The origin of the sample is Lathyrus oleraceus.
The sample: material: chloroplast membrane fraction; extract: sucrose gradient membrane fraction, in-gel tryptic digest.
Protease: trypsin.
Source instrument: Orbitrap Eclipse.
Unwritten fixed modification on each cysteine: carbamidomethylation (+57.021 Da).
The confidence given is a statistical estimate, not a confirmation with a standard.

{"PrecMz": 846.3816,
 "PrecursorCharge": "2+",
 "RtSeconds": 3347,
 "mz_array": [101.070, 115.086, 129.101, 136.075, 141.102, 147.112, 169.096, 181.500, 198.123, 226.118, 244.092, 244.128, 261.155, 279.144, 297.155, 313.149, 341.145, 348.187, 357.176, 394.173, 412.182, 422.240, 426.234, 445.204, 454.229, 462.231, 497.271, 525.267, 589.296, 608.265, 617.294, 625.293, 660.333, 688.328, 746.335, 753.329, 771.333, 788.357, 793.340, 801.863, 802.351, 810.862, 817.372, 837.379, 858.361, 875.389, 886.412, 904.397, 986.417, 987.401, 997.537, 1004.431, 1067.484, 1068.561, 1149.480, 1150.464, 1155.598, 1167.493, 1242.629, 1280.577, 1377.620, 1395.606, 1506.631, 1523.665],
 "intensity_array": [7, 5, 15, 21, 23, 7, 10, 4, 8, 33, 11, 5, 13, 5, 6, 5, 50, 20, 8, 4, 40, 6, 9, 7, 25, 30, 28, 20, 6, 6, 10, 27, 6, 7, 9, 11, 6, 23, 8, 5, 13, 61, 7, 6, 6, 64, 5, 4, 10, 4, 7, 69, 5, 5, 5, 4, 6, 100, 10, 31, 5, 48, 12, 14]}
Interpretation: APQDLYESYYNSNK (99%)
Modifications: none; Chemical formula: C75H106N18O27; Calculated mass: 1690.7475 Da; Mass error: +0.7 ppm; Bond coverage: 13 of 13; Neutral mass: 1690.749 Da; Stretches of unproven order: none
Fragment annotation: 101.070 immonium Q | 129.101 y1-H2O+ | 136.075 immonium Y | 141.102 a2+ | 147.112 y1+ | 169.096 b2+ | 198.123 int(PQ-CO) | 226.118 int(PQ) | 244.092 int(QD) | 244.128 y2-NH3+ | 261.155 y2+ | 279.144 b3-H2O+ | 297.155 b3+ | 341.145 int(PQD) | 348.187 y3+ | 357.176 int(QDL) | 394.173 b4-H2O+ | 412.182 b4+ | 445.204 y4-NH3+ | 454.229 int(PQDL) | 462.231 y4+ | 497.271 a5+ | 525.267 b5+ | 608.265 y5-NH3+ | 617.294 int(PQDLY) | 625.293 y5+ | 660.333 a6+ | 688.328 b6+ | 746.335 int(PQDLYE) | 753.329 y12-H2O++ | 771.333 y6-NH3+ | 788.357 y6+ | 801.863 y13-H2O++ | 802.351 y13-NH3++ | 810.862 y13++ | 817.372 b7+ | 837.379 precursor-H2O++ | 858.361 y7-NH3+ | 875.389 y7+ | 904.397 b8+ | 986.417 y8-H2O+ | 987.401 y8-NH3+ | 1004.431 y8+ | 1149.480 y9-H2O+ | 1150.464 y9-NH3+ | 1167.493 y9+ | 1280.577 y10+ | 1395.606 y11+ | 1506.631 y12-NH3+ | 1523.665 y12+